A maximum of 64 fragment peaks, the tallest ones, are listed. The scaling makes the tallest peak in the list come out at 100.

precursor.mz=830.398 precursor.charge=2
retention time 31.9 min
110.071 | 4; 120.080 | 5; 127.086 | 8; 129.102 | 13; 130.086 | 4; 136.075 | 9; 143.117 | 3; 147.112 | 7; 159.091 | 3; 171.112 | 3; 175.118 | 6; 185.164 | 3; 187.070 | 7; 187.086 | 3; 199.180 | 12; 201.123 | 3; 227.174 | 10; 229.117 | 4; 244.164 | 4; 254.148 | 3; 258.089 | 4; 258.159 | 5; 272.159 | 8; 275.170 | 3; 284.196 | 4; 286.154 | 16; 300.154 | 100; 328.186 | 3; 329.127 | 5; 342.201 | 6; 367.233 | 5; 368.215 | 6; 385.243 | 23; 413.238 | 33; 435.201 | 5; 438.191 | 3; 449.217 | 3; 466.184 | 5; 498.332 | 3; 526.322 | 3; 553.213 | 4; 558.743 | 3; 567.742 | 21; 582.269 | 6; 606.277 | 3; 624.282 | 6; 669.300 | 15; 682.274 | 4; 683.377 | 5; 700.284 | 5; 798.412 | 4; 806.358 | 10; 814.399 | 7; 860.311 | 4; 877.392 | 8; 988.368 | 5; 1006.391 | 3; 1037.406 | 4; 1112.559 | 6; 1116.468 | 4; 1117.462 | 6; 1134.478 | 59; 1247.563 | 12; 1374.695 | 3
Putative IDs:
1) ADLILPC(+57.02)AHSFC(+57.02)QK, confident
Molecular formula: C72H114N20O21S2 | Calculated monoisotopic mass: 1658.7909 Da | Cleavages seen: 11 of 13 | Protein: RING finger protein 141 (RNF141, Q8WVD5) | Protein positions: 163-176 | Protein's organism: Homo sapiens | Observed mass: 1658.781 Da | Order not fixed by the main ion series: A1-D2, P6-C7
Explained peaks: 147.112 (y1); 275.170 (y2); 435.201 (y3); 582.269 (y4); 669.300 (y5); 806.358 (y6); 877.392 (y7); 1134.478 (y9); 567.742 (y9^2); 1247.563 (y10); 624.282 (y10^2); 187.070 (b2); 300.154 (b3); 413.238 (b4); 526.322 (b5); 129.102 (y1-H2O); 130.086 (y1-NH3); 1116.468 (y9-H2O); 1117.462 (y9-NH3); 558.743 (y9-H2O^2); 272.159 (a3); 385.243 (a4); 199.180 (int(LI-CO)); 201.123 (int(DL-CO)); 227.174 (int(LI)); 229.117 (int(DL)); 258.089 (int(PC(+57.02))); 329.127 (int(PC(+57.02)A)); 342.201 (int(DLI)); 466.184 (int(PC(+57.02)AH)); 553.213 (int(PC(+57.02)AHS)); 700.284 (int(PC(+57.02)AHSF)); 110.071 (Imm-H); 120.080 (Imm-F)

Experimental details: Sample from Homo sapiens. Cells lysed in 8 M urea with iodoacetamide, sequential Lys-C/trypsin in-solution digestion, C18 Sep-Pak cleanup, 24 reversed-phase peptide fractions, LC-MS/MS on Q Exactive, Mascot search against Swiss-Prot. Experimental condition: run type: fraction series; strain: HCCLM3; material: cells; health: hepatocellular carcinoma; method: Q Exactive, data-dependent LC-MS/MS. Fragmentation: HCD.